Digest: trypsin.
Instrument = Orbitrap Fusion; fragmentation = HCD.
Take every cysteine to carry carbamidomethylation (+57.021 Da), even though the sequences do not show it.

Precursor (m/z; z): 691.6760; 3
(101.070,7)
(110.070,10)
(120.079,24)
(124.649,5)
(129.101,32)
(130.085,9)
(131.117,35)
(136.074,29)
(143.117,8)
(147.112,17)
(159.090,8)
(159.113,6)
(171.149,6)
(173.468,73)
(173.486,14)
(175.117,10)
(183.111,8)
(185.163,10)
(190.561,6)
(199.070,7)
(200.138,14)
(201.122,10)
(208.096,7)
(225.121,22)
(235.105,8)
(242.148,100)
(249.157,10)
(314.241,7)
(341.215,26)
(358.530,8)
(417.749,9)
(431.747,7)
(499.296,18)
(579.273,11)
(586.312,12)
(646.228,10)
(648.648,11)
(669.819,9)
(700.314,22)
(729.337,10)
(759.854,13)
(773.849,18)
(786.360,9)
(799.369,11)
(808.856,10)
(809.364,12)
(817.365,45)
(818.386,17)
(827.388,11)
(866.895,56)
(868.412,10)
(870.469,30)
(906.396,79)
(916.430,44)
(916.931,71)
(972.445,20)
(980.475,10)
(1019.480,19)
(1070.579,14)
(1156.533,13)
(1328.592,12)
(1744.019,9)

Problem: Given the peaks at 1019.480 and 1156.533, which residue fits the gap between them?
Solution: The gap amounts to 137.053; the matching residue is histidine (H) at residue mass 137.059.

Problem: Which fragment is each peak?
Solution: y1 +K = 147.112, y8 = 906.396, y9 +L = 1019.480, y10 +H = 1156.533, y12 +GD = 1328.592, y13^2+ +A = 700.314, y14^2+ +F = 773.849, y15^2+ +S = 817.365, y16^2+ +V = 866.895, y17^2+ +V = 916.430, b2 +LQ = 242.148, b3 +V = 341.215, y1-H2O = 129.101, y1-NH3 = 130.085, y15-NH3^2+ = 808.856, b2-NH3 = 225.121, internal-SF = 235.105, imm Q = 101.070, imm H = 110.070, imm F = 120.079, y15-NH3^2+ M+1 = 809.364, y17^2+ M+1 = 916.931

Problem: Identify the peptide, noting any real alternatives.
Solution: LQVVSFAGDHLPESESTEK, 99%

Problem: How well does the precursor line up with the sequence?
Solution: A theoretical m/z of 691.6760 puts the error at 0.0 ppm.